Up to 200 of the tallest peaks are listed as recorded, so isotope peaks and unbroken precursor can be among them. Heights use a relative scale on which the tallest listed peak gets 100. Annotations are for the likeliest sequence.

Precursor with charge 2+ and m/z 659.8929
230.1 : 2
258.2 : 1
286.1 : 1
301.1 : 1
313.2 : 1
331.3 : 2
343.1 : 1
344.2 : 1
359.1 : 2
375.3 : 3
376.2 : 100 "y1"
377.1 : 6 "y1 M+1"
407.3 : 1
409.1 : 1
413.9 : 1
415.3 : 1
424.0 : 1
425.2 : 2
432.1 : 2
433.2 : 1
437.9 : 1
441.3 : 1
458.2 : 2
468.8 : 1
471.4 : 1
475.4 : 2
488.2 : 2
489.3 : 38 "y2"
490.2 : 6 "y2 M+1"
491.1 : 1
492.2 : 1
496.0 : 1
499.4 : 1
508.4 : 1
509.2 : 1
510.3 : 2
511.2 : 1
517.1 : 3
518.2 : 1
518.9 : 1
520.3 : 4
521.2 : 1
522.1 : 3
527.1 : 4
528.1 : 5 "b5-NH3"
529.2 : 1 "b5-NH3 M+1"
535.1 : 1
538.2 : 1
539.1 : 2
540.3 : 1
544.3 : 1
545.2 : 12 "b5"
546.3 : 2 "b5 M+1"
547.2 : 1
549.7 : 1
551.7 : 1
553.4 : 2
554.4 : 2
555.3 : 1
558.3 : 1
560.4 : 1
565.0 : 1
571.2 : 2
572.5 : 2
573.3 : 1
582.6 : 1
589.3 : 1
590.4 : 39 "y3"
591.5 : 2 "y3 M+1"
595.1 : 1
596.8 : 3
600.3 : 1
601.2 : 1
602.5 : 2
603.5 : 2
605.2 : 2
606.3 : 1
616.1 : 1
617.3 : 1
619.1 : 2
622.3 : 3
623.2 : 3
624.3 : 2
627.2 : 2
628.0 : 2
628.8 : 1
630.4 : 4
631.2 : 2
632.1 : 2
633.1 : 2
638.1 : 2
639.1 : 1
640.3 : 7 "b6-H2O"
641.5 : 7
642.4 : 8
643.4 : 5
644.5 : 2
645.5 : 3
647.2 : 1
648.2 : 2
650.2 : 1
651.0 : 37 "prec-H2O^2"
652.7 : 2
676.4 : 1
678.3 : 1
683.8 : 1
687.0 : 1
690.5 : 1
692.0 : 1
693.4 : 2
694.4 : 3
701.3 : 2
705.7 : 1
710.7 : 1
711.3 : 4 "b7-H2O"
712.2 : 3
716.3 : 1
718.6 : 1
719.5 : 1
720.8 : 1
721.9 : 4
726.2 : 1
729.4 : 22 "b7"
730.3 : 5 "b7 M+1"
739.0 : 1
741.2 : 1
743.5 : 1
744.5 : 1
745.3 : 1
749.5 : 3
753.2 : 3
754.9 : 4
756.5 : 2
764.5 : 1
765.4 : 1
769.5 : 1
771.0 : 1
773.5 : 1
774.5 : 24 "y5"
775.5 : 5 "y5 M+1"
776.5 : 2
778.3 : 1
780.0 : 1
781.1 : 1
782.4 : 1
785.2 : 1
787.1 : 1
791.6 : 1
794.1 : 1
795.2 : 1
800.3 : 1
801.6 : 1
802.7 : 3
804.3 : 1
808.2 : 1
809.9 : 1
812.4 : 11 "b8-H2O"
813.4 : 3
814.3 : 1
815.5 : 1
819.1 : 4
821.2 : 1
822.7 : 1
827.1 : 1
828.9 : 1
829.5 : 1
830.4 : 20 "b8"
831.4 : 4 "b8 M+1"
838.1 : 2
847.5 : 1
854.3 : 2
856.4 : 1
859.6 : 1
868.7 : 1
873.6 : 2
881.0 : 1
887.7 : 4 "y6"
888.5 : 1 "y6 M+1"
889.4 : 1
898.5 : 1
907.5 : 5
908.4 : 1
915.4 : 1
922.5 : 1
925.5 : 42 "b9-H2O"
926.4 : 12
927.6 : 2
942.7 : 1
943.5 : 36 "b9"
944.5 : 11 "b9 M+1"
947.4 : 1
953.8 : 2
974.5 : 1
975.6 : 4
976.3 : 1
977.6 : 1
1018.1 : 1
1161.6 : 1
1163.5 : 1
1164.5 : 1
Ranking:
* SSEQILATLK[+229.1629]: firm, 99%
Modified residues: a TMT 6/10/11-plex tag on K10; Molecular formula: C55[13C]4H104N13[15N]O19; Precursor mass error: +0.4 ppm; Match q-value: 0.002; Protein's organism: Homo sapiens; Precursor neutral mass: 1317.771 Da

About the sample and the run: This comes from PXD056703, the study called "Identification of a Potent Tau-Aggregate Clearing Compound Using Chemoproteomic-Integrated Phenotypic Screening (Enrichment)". Origin (species): Homo sapiens. The peptides come from proteins digested with trypsin. The peptide ions were fragmented by CID; the mass spectrometer was Orbitrap Fusion Lumos. MS2 resolution: low (0.5 m/z tolerance).